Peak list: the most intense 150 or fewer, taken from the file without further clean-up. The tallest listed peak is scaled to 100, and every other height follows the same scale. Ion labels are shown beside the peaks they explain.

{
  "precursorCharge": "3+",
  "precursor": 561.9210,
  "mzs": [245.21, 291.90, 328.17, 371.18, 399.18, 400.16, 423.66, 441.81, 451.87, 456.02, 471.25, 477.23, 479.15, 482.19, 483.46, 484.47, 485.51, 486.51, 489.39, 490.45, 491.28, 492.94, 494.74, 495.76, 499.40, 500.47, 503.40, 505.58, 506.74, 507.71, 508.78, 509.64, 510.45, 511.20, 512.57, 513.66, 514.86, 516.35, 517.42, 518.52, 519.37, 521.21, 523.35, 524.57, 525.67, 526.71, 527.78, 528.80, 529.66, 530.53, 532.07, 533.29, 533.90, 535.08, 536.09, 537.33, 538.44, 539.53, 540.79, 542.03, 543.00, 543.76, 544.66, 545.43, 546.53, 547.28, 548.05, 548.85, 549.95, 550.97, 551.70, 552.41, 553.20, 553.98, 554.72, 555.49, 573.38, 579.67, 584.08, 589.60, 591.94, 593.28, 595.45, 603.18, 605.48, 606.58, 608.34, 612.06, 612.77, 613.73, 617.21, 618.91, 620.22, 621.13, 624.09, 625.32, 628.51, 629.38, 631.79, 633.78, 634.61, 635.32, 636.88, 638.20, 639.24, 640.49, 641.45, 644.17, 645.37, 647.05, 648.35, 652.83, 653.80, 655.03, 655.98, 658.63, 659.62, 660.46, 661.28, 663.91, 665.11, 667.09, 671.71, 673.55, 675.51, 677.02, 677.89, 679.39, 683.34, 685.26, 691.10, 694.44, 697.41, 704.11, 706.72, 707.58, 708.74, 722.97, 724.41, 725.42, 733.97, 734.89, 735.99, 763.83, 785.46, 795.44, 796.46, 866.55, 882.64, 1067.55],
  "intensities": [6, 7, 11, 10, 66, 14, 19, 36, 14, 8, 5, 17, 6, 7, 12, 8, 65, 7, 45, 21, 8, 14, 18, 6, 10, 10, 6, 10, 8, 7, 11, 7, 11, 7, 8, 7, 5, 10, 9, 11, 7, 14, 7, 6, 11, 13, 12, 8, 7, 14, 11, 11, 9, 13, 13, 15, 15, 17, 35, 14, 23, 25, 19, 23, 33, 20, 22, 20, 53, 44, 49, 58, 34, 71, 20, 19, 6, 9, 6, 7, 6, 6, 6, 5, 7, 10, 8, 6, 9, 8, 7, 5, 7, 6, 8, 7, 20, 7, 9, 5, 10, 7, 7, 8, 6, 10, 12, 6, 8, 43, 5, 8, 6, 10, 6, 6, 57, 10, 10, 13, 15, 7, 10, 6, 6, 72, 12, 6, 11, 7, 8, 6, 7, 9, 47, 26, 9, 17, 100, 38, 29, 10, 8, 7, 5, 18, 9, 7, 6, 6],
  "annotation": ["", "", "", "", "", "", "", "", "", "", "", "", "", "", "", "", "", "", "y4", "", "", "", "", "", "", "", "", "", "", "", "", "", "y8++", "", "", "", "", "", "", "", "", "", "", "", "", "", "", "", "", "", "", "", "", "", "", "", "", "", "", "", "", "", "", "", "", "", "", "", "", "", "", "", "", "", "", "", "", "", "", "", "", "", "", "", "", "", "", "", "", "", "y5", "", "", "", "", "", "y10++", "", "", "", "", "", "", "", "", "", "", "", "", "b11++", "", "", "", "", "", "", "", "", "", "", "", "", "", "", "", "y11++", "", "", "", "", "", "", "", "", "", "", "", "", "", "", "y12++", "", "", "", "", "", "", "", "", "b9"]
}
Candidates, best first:
#1 GC[Carbamidomethyl]NPHVC[Carbamidomethyl]ELKPGC[Carbamidomethyl]R [0.95]
Molecular formula: C67H110N24O21S3 | Calculated mass: 1682.7440 Da | Precursor error: -1.6 ppm | Matched intensity: 10% | Backbone bonds with an ion: 7 of 13 | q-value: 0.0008 | Order taken from the database: G1-C2, H5-V6, C7-L9, G12-R14

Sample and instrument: The sample was sourced from Chlamydomonas reinhardtii. Recorded for this sample: run type: fraction series; strain: UTEX 2337 (cell wall-less); material: whole cells; extract: nuclear extract (CelLytic PN kit); method: size exclusion fractionation (BioSep-SEC-s4000), Orbitrap Fusion; fraction: 27. The proteins underwent trypsin digestion. Low-resolution MS/MS; allow 0.5 m/z on fragment masses.